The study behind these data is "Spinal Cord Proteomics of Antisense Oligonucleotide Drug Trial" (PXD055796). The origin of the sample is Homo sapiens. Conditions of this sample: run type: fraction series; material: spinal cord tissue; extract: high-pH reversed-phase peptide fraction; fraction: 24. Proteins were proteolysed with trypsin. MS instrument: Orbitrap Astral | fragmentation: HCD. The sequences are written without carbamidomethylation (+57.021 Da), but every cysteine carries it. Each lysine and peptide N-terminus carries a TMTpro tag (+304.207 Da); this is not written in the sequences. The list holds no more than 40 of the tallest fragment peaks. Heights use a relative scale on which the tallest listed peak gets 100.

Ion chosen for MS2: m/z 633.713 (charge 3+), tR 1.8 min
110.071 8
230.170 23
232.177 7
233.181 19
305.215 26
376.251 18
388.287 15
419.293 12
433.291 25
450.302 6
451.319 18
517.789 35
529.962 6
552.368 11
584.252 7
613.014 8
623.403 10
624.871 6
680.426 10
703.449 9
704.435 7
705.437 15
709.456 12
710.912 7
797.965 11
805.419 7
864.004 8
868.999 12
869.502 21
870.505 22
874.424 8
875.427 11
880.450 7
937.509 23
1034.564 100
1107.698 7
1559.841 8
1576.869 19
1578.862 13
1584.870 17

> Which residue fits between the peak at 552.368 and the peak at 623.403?
Peak-to-peak difference 71.035; matches alanine (A), residue mass 71.037.

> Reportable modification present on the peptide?
No reportable modification.

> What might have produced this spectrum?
{"AGKPPCGATK": "99%"}

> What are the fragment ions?
whole tag at 305.215, b1 at 376.251, b3++ at 433.291, y1 at 451.319, y7++ at 517.789, y2 at 552.368, internal PPCGAT at 584.252, y3 at 623.403, y4 at 680.426, y6 at 937.509, y7 at 1034.564

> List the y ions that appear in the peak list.
y1, y2, y3, y4, y6 and y7.